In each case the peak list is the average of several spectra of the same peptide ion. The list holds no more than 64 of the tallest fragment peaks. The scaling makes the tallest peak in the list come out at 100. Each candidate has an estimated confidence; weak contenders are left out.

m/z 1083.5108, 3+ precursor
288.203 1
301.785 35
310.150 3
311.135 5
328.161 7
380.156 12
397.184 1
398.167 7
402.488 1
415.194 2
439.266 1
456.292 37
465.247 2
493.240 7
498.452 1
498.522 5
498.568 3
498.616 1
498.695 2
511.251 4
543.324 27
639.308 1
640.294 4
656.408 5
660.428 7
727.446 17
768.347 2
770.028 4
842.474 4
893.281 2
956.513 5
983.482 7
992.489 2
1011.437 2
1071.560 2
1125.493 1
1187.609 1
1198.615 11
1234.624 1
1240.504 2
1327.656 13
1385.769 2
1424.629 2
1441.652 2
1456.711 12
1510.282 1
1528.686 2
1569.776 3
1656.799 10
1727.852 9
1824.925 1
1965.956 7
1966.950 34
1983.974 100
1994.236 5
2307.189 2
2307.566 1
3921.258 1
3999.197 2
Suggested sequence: S(ph)EEKASTPAQRQQASLEEQNNDALSPAIR
Confidence: 70%
Other possibilities: SEEKAST(ph)PAQRQQASLEEQNNDALSPAIR 20%; SEEKAS(ph)TPAQRQQASLEEQNNDALSPAIR 10%
Localization is not certain.
Protein's organism: Escherichia coli
Marked peaks under the best match: {"288.203": "y2", "456.292": "y4", "543.324": "y5", "656.408": "y6", "727.446": "y7", "842.474": "y8", "956.513": "y9", "1198.615": "y11", "1327.656": "y12", "1456.711": "y13", "1569.776": "y14", "1727.852": "y16", "1983.974": "y18", "992.489": "y18 2+", "439.266": "y4-NH3", "1965.956": "y18-H2O", "1966.950": "y18-NH3", "983.482": "y18-H2O 2+", "328.161": "internal-QQA", "415.194": "internal-QQAS"}

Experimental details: Species sampled: Escherichia coli. Tandem mass spectra were obtained by HCD.